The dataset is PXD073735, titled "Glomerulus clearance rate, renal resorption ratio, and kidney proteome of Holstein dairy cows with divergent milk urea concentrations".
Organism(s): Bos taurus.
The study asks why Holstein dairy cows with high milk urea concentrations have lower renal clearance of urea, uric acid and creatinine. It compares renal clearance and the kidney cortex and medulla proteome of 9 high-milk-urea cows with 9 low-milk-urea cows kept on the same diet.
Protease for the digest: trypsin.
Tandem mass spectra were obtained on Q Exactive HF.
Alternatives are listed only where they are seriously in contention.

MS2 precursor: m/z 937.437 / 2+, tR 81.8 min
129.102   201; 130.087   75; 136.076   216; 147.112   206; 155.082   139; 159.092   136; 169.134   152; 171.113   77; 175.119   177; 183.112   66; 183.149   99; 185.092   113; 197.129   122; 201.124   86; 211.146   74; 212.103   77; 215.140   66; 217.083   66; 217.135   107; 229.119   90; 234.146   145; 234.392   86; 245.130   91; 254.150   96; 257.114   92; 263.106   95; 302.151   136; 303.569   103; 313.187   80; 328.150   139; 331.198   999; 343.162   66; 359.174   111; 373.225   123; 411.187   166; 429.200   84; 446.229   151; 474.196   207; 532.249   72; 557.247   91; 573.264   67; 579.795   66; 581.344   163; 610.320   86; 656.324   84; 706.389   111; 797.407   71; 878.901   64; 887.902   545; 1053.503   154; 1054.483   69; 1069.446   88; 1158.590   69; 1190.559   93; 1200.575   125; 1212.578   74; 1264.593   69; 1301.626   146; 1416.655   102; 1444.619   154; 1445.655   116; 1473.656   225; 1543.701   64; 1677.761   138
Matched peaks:
| m/z | ion |
|---|---|
| 331.198 | y3 |
| 887.902 | y16^2 |
| 1473.656 | y13 |
| 147.112 | y1 |
| 129.102 | y1-18 |
| 1053.503 | y9 |
| 169.134 | a2 |
| 446.229 | y4 |
| 1301.626 | y11 |
| 234.146 | y2 |
| 155.082 | internal-PG |
| 1677.761 | y15 |
| 302.151 | internal-PGF |
| 1200.575 | y10 |
| 197.129 | b2 |
| 185.092 | internal-PS |
| 706.389 | y6 |
| 359.174 | internal-PGFG |
| 1416.655 | y12 |
| 254.150 | b3 |
| 229.119 | internal-LD |
| 201.124 | internal-LD-28 |
| 429.200 | y4-17 |
| 313.187 | y3-18 |
| 130.087 | y1-17 |
| 573.264 | b6 |
| 217.083 | internal-DT |
| 1543.701 | b14 |
| 878.901 | y16-18^2 |
Matches: {"VPGFGDTFSMEFLDPSK": "99%"}
Modifications: none; Theoretical neutral mass: 1872.8604 Da; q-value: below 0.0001; From protein: Lysosomal phospholipase A and acyltransferase (PLA2G15, Q8WMP9); Protein positions: 110-126; Taxon: Bos taurus; Precursor neutral mass: 1872.859 Da; Residues whose order the peaks leave open: S9-E11, F12-L13